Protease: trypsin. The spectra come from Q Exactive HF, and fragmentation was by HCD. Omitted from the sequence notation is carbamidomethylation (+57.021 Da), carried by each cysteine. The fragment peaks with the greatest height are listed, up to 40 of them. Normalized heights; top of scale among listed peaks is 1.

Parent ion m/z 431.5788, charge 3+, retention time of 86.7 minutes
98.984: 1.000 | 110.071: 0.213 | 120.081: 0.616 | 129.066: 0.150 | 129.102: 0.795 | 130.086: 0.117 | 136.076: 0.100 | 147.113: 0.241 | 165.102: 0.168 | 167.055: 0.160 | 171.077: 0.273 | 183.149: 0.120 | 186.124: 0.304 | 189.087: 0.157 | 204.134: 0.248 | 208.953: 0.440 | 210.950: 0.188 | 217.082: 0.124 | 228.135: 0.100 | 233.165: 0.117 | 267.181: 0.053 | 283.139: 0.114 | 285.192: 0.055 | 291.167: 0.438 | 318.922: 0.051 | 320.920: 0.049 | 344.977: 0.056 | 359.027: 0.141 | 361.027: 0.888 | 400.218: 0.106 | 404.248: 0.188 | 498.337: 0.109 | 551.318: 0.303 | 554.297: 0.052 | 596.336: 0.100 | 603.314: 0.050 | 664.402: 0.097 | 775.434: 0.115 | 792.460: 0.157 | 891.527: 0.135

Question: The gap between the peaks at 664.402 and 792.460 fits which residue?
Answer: For a gap of 128.058, the match is glutamine (Q), with residue mass 128.059.

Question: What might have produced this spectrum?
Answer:
#1 TDGKVQIFLSGK: 99%

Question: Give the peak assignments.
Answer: 147.11 -> y1, 204.13 -> y2, 291.17 -> y3, 404.25 -> y4, 551.32 -> y5, 664.40 -> y6, 792.46 -> y7, 891.53 -> y8, 596.34 -> y11^2, 217.08 -> b2, 129.10 -> y1-18, 130.09 -> y1-17, 186.12 -> y2-18, 775.43 -> y7-17, 189.09 -> a2, 285.19 -> internal-GKV, 400.22 -> internal-DGKV, 120.08 -> imm. F

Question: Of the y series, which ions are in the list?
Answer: y1, y2, y3, y4, y5, y6, y7, y8 and y11.

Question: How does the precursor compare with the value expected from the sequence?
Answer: The calculated m/z comes out at 431.5785, for an error of +0.7 ppm.